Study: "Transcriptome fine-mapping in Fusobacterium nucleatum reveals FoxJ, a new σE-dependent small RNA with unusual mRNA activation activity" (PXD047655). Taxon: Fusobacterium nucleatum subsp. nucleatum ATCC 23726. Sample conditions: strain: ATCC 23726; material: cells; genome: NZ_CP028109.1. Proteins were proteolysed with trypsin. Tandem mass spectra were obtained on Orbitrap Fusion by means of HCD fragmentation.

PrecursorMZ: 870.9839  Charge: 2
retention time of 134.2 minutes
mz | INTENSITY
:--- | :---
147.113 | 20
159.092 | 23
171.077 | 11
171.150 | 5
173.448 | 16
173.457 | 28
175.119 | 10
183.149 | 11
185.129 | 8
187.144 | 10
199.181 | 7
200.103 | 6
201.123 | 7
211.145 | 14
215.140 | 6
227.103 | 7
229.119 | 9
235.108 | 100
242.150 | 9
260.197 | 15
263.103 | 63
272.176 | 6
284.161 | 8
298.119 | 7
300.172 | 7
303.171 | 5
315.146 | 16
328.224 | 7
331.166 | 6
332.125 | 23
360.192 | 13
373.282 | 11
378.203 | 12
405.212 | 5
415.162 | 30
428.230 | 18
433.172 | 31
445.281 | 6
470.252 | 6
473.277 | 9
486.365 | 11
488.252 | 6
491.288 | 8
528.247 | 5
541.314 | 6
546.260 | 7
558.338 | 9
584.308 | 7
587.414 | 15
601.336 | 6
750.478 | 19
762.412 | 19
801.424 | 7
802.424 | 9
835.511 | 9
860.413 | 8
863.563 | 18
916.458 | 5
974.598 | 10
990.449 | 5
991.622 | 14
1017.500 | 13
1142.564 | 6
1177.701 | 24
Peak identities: 147.113 -> y1 +K, 260.197 -> y2 +L, 373.282 -> y3 +L, 486.365 -> y4 +L, 587.414 -> y5 +T, 750.478 -> y6 +Y, 863.563 -> y7 +L, 991.622 -> y8 +Q, 1177.701 -> y9 +W, 263.103 -> b2 +DF, 974.598 -> y8-NH3, 332.125 -> b3-H2O, 433.172 -> b4-H2O, 546.260 -> b5-H2O, 235.108 -> a2, 187.144 -> TL-CO internal, 215.140 -> TL internal, 242.150 -> QL internal, 272.176 -> LW-CO internal, 300.172 -> LW internal, 315.146 -> WQ internal, 328.224 -> TLL internal, 360.192 -> LYT-H2O internal, 378.203 -> LYT internal, 405.212 -> QLY internal, 428.230 -> LWQ internal, 488.252 -> STLW internal, 491.288 -> LYTL internal, 541.314 -> LWQL internal, 159.092 -> imm(W)
Putative peptide: DFSTLWQLYTLLLK
Assignment confidence: near certain, 99%
Other possibilities: none found
Modifications: none; Chemical formula: C85H129N17O22; Calculated mass: 1739.9498 Da; Precursor mass error: +2.0 ppm; Intensity explained: 62%; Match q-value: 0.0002; Protein match: DUF4132 domain-containing protein (HMPREF0397_1478, D5RE43); Location: 761-774; Taxon: Fusobacterium nucleatum; Measured neutral mass: 1739.953 Da; Residues the ladder does not order: D1-F2, S3-L5